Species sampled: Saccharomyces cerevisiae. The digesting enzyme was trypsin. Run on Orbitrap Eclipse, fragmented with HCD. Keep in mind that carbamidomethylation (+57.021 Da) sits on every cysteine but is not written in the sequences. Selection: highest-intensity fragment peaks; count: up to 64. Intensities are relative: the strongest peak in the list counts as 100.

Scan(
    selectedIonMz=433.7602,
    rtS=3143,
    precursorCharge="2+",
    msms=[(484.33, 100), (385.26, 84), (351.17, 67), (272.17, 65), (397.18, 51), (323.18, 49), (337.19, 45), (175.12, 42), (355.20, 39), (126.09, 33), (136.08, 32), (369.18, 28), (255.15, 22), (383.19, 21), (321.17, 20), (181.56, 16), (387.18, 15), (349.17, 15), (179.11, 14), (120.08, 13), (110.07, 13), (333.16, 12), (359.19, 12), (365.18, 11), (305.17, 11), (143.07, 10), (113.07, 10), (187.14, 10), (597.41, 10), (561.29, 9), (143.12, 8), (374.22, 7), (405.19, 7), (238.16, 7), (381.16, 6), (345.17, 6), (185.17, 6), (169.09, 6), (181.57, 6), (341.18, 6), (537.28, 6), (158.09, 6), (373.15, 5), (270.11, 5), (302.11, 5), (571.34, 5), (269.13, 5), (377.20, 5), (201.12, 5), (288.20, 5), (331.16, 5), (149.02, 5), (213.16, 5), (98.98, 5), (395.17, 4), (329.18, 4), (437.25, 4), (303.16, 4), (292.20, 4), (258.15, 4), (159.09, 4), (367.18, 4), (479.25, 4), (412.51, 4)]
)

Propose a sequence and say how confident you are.
[Gln->pyro-Glu]-QGTIVIPR
How sure: 99%
Next best: nothing close

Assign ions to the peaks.
158.09 (y1-NH3), 175.12 (y1), 255.15 (y2-NH3), 270.11 (b3), 272.17 (y2), 355.20 (a4), 365.18 (b4-H2O), 383.19 (b4), 385.26 (y3), 484.33 (y4), 597.41 (y5)

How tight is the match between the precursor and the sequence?
We calculate m/z 433.7584, so the error is +4.3 ppm.

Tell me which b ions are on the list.
b3 and b4.

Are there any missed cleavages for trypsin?
Missed sites: 0.

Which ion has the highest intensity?
Ion: y4. m/z: 484.33. Corresponds to the last 4 residues (VIPR), charge 1+.